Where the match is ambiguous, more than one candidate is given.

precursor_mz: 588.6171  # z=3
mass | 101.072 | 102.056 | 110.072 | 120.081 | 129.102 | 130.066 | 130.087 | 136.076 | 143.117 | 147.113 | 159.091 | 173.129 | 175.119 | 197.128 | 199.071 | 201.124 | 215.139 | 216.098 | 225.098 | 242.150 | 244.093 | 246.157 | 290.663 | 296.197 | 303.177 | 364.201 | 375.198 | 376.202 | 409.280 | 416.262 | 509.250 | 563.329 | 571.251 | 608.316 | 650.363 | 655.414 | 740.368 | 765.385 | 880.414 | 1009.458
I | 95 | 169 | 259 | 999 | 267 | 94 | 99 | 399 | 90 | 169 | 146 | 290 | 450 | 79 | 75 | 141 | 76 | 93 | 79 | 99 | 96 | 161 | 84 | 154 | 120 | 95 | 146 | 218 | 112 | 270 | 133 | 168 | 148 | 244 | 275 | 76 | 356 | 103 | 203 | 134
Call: SLGHNVFEN[+0.9840]DSFLQR
P(correct): 99%
Modified residues: deamidation on N9
Formula: C77H114N22O26
Monoisotopic mass: 1762.8275 Da
Precursor error: +1.1 ppm
Share of listed intensity explained: 56%
Neutral mass: 1762.829 Da
Order not fixed by the main ion series: S1-L2, G3-N5
Explained peaks:
Q immonium 101.07
E immonium 102.06
H immonium 110.07
F immonium 120.08
a2 173.13
y1 175.12
b2 201.12
LQ internal 242.15
y2 303.18
y3 416.26
b5 509.25
y4 563.33
b6 608.32
y5 650.36
y6 765.39
y7 880.41
y8 1009.46

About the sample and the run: organism=Homo sapiens. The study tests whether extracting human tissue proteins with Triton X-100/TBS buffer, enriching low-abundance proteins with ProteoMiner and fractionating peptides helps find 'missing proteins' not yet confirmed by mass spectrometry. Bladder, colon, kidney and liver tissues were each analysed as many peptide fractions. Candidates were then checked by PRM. Sample conditions: material: liver tissue; method: LC-MS/MS, Q Exactive HF. Fragmentation: HCD.